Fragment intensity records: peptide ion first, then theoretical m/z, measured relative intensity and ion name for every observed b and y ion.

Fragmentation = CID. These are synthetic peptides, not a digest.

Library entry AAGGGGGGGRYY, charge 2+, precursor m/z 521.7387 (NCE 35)
182.081=12.4 <y(1)>
200.103=4.3 <b(3)>
257.124=7.2 <b(4)>
314.146=10.1 <b(5)>
336.659=1.4 <y(6)++>
345.145=14.0 <y(2)>
349.670=4.2 <b(10)++>
365.169=2.5 <y(7)++>
371.167=11.3 <b(6)>
393.680=9.1 <y(8)++>
422.191=14.7 <y(9)++>
428.189=6.6 <b(7)>
431.202=27.5 <b(11)++>
450.702=100.0 <y(10)++>
485.210=4.0 <b(8)>
486.220=25.4 <y(11)++>
501.246=5.9 <y(3)>
542.232=0.7 <b(9)>
558.267=19.7 <y(4)>
615.289=34.4 <y(5)>
672.310=44.8 <y(6)>
698.333=20.9 <b(10)>
729.331=46.4 <y(7)>
786.353=35.6 <y(8)>
843.374=20.4 <y(9)>
861.396=18.1 <b(11)>
900.396=47.8 <y(10)>
971.433=0.8 <y(11)>

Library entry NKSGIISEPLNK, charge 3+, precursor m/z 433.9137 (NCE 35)
131.081=0.2 <y(2)++>
147.113=4.2 <y(1)>
194.103=0.2 <b(4)++>
236.150=16.2 <y(4)++>
243.145=5.7 <b(2)>
261.156=5.4 <y(2)>
300.671=2.7 <y(5)++>
307.187=49.5 <b(6)++>
330.177=2.7 <b(3)>
344.187=63.9 <y(6)++>
350.703=24.2 <b(7)++>
374.240=4.1 <y(3)>
387.199=2.3 <b(4)>
400.729=35.1 <y(7)++>
415.224=100.0 <b(8)++>
457.271=1.0 <y(8)++>
463.751=2.5 <b(9)++>
471.293=89.1 <y(4)>
485.782=2.8 <y(9)++>
500.283=73.4 <b(5)>
520.293=11.4 <b(10)++>
529.298=9.1 <y(10)++>
577.314=17.7 <b(11)++>
593.346=3.9 <y(11)++>
600.335=24.7 <y(5)>
613.367=39.9 <b(6)>
687.367=81.2 <y(6)>
700.399=3.7 <b(7)>
800.451=2.7 <y(7)>
829.441=5.1 <b(8)>

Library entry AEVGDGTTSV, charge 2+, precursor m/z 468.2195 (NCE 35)
201.087=41.2 <b(2)>
205.118=27.2 <y(2)>
300.155=52.5 <b(3)>
306.166=35.1 <y(3)>
357.177=13.9 <b(4)>
407.214=17.7 <y(4)>
472.204=1.8 <b(5)>
529.225=17.3 <b(6)>
579.262=15.3 <y(6)>
630.273=49.0 <b(7)>
636.284=100.0 <y(7)>
731.321=47.0 <b(8)>
735.352=17.3 <y(8)>
818.353=53.2 <b(9)>
864.395=0.1 <y(9)>

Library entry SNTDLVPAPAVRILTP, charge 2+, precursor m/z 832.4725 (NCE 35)
303.130=0.4 <b(3)>
330.202=0.6 <y(3)>
418.157=1.5 <b(4)>
443.286=0.1 <y(4)>
469.295=0.2 <y(9)++>
517.821=0.4 <y(10)++>
531.241=3.0 <b(5)>
567.356=0.6 <y(11)++>
599.388=3.1 <y(5)>
611.333=0.6 <b(12)++>
623.898=0.2 <y(12)++>
630.309=22.0 <b(6)>
667.875=2.2 <b(13)++>
698.456=1.5 <y(6)>
724.417=9.0 <b(14)++>
727.362=0.6 <b(7)>
731.935=1.2 <y(14)++>
769.493=0.4 <y(7)>
774.941=100.0 <b(15)++>
788.956=0.8 <y(15)++>
798.399=4.0 <b(8)>
866.546=7.1 <y(8)>
937.583=1.0 <y(9)>
966.489=0.6 <b(10)>
1034.636=75.2 <y(10)>
1065.557=1.8 <b(11)>
1133.704=6.1 <y(11)>
1221.659=0.7 <b(12)>
1246.788=1.2 <y(12)>
1334.743=2.6 <b(13)>
1361.815=0.1 <y(13)>
1447.827=8.9 <b(14)>
1548.874=1.3 <b(15)>

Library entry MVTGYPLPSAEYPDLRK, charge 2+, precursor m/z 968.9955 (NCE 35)
303.214=1.4 <y(2)>
332.164=0.8 <b(3)>
389.185=5.7 <b(4)>
416.298=19.5 <y(3)>
531.325=3.0 <y(4)>
552.249=8.6 <b(5)>
628.378=14.9 <y(5)>
644.848=10.9 <y(11)++>
649.301=1.4 <b(6)>
693.375=24.9 <y(12)++>
762.385=7.0 <b(7)>
774.906=15.3 <y(13)++>
791.441=20.2 <y(6)>
803.417=7.2 <y(14)++>
853.941=43.9 <y(15)++>
859.438=5.3 <b(8)>
903.475=22.0 <y(16)++>
920.484=22.8 <y(7)>
991.521=3.4 <y(8)>
1017.507=1.9 <b(10)>
1078.553=5.6 <y(9)>
1146.550=10.0 <b(11)>
1175.605=51.4 <y(10)>
1288.690=4.1 <y(11)>
1309.613=6.6 <b(12)>
1385.742=100.0 <y(12)>
1406.666=0.2 <b(13)>
1521.693=6.3 <b(14)>
1548.806=0.9 <y(13)>
1605.827=3.5 <y(14)>
1634.777=1.7 <b(15)>
1790.878=2.7 <b(16)>

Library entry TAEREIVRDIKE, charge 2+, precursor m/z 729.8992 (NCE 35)
276.155=2.0 <y(2)>
302.135=0.5 <b(3)>
350.685=0.4 <b(6)++>
380.222=0.4 <y(6)++>
389.239=3.2 <y(3)>
400.219=0.5 <b(7)++>
458.236=2.8 <b(4)>
478.270=4.4 <b(8)++>
501.285=0.9 <y(8)++>
504.266=1.8 <y(4)>
535.783=75.6 <b(9)++>
579.336=14.1 <y(9)++>
587.278=3.6 <b(5)>
592.325=6.0 <b(10)++>
656.373=100.0 <b(11)++>
660.367=2.3 <y(5)>
679.375=1.9 <y(11)++>
700.362=5.7 <b(6)>
759.436=2.1 <y(6)>
799.431=4.7 <b(7)>
872.520=4.6 <y(7)>
955.532=2.5 <b(8)>
1001.563=5.6 <y(8)>
1070.559=2.8 <b(9)>
1157.664=0.1 <y(9)>
1183.643=0.2 <b(10)>

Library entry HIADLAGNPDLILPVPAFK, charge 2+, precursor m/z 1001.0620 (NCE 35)
294.181=2.9 <y(2)>
322.187=2.9 <b(3)>
365.218=2.7 <y(3)>
437.214=10.1 <b(4)>
445.230=1.5 <b(9)++>
462.271=61.0 <y(4)>
499.326=0.9 <y(9)++>
550.298=14.6 <b(5)>
556.839=0.6 <y(10)++>
559.285=1.6 <b(11)++>
561.340=4.0 <y(5)>
605.366=1.3 <y(11)++>
615.828=2.9 <b(12)++>
621.336=25.1 <b(6)>
658.392=57.3 <y(6)>
662.387=1.2 <y(12)++>
672.370=1.6 <b(13)++>
678.357=10.8 <b(7)>
726.417=3.9 <y(14)++>
770.430=2.8 <b(15)++>
771.476=51.7 <y(7)>
792.400=69.1 <b(8)>
840.472=2.3 <y(16)++>
854.475=5.6 <b(17)++>
875.991=1.6 <y(17)++>
884.560=13.3 <y(8)>
889.453=6.0 <b(9)>
928.009=6.4 <b(18)++>
932.533=1.9 <y(18)++>
997.644=0.1 <y(9)>
1004.480=1.9 <b(10)>
1112.671=2.4 <y(10)>
1117.564=14.1 <b(11)>
1209.724=100.0 <y(11)>
1230.648=62.5 <b(12)>
1323.767=15.4 <y(12)>
1343.732=75.3 <b(13)>
1380.789=53.8 <y(13)>
1440.785=2.6 <b(14)>
1451.826=34.8 <y(14)>
1539.853=48.9 <b(15)>
1564.910=14.0 <y(15)>
1636.906=0.4 <b(16)>
1679.937=8.7 <y(16)>
1707.943=3.0 <b(17)>
1750.974=33.7 <y(17)>
1855.011=1.2 <b(18)>
1864.058=0.6 <y(18)>